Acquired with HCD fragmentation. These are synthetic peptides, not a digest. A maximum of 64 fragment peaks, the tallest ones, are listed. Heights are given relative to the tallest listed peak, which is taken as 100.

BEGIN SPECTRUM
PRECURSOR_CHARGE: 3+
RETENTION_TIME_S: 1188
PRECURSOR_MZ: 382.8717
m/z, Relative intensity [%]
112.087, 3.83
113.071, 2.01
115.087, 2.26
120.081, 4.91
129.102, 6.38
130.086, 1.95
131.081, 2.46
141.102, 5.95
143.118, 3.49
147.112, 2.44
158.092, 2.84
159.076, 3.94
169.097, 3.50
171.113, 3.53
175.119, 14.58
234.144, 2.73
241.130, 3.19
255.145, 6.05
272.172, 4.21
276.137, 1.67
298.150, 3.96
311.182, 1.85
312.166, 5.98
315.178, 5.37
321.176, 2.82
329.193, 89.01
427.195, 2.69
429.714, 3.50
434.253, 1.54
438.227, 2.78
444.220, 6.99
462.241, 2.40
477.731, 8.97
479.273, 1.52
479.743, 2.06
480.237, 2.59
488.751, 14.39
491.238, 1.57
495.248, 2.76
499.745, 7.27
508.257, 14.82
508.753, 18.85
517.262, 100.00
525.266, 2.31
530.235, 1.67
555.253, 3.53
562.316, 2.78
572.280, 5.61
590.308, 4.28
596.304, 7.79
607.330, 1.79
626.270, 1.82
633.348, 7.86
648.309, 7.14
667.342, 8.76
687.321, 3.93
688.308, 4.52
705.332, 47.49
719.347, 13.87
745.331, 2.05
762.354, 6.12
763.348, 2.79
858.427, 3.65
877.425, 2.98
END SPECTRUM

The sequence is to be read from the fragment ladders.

Precursor: m/z 382.8717; charge: 3+; neutral mass: 1145.593 Da.

Beginning at water plus a proton (19.018), read the y ions from the C-terminus:
y1 175.119: +156.101 = R
y2 272.172: +97.053 = P
y3 329.193: +57.021 = G
y4 444.220: +115.027 = D
y5 572.280: +128.060 = Q
y6 719.347: +147.067 = F
Remainder from the last y ion to MH+: 427.25 = residues not identified by this step

Putting the steps together: [gap 427.25]FQDGPR. This is not a full sequence.

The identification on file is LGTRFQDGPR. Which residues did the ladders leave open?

LGTR weighs 427.254, for the gap of 427.25.
Peptide mass: 1145.594 Da (calculated).

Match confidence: confident, 99%
Fragment matches: 517.262: y9++, 329.193: y3, 508.753: y9-NH3++, 508.257: y9-H2O++, 175.119: y1, 488.751: y8++, 719.347: y6, 444.220: y4, 255.145: y2-NH3, 312.166: y3-NH3, 572.280: y5, 315.178: internal GTR, 120.081: imm F, 272.172: y2, 159.076: internal GT, 112.087: imm R-NH3, 171.113: b2, 555.253: y5-NH3, 143.118: a2, 158.092: y1-NH3, 438.227: b8++, 427.195: y4-NH3, 480.237: y8-NH3++, 131.081: internal GT-CO, 479.743: y8-H2O++, 311.182: y3-H2O, 276.137: internal FQ